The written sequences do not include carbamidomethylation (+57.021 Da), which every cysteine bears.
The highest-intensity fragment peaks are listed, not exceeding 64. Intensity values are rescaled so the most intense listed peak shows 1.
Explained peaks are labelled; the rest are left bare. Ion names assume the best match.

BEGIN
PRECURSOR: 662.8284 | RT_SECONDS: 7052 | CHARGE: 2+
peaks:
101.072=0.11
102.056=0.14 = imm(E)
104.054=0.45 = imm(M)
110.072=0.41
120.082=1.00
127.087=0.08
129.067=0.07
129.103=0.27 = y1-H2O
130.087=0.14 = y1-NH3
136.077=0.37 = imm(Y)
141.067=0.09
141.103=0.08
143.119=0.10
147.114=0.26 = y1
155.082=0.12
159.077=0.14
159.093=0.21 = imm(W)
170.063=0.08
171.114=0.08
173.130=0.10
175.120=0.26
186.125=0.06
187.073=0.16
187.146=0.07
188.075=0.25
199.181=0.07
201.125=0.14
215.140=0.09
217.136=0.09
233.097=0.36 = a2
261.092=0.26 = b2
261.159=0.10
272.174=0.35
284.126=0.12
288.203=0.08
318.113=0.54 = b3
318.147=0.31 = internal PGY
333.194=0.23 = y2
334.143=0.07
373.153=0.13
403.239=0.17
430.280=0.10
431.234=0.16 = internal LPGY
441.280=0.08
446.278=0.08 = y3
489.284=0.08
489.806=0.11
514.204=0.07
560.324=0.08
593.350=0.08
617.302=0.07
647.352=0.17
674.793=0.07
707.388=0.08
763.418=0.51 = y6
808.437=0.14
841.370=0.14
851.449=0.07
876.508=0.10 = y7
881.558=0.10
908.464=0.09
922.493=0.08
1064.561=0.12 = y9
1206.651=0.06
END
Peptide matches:
1. MEGMLPGYIWK (confidence 0.99)
Precursor mass error: +5.1 ppm
Backbone bonds with an ion: 7 of 10
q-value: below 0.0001
Source protein: Mss51p (MSS51, A0A1D8PU44)
Neutral mass: 1323.642 Da
Order not shown by the fragments: M1-E2, P6-Y8

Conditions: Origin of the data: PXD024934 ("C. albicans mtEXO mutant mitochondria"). Sample organism: Candida albicans. Recorded for this sample: material: isolated mitochondria; extract: FASP trypsin digest. Enzyme used for proteolysis: trypsin. The spectra come from LTQ Orbitrap Elite, and fragmentation was by HCD.